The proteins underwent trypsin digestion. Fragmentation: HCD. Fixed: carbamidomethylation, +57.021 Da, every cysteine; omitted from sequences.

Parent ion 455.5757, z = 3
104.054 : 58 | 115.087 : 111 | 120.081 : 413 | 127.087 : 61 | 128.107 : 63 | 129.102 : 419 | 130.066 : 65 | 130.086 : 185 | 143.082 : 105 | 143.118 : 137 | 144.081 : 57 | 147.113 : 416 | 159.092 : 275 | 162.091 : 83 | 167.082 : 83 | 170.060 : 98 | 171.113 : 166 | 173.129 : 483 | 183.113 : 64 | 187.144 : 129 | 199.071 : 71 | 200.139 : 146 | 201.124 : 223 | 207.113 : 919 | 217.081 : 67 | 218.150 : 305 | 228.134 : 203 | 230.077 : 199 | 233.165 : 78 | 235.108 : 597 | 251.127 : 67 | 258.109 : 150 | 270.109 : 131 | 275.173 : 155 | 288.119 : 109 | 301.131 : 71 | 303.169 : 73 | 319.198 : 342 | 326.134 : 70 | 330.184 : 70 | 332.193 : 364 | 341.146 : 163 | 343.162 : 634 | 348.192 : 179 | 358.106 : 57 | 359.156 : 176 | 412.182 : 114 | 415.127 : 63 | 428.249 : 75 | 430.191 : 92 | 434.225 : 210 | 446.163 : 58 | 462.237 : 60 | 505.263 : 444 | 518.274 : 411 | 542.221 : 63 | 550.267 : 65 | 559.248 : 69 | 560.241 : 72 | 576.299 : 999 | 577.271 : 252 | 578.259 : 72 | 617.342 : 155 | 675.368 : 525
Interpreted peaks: 147.113 = y1 +K, 218.150 = y2 +A, 319.198 = y3 +T, 434.225 = y4 +D, 505.263 = y5 +A, 576.299 = y6 +A, 675.368 = y7 +V, 235.108 = b2 +SF, 348.192 = b3 +I, 462.237 = b4 +N, 129.102 = y1-H2O, 130.086 = y1-NH3, 200.139 = y2-H2O, 201.124 = y2-NH3, 330.184 = b3-H2O, 559.248 = b5-H2O, 560.241 = b5-NH3, 207.113 = a2, 115.087 = internal AA-CO, 143.082 = internal AA, 143.118 = internal VA-CO, 171.113 = internal VA, 199.071 = internal DT-H2O, 217.081 = internal DT, 228.134 = internal IN, 230.077 = internal ND, 258.109 = internal AAD, 270.109 = internal ADT-H2O, 288.119 = internal ADT, 343.162 = internal IND, 359.156 = internal AADT, 120.081 = immonium F
Suggested sequence: SFINDIVAADTAK
ID confidence: very high
Alternative assignments: none in contention
Molecular formula: C60H97N15O21; Calculated mass: 1363.6983 Da; Matched intensity: 69%
Probably mixed in: SIEMDGLVWGGAK (3+), giving 275.173 = y3, 332.193 = y4, 518.274 = y5, 617.342 = y6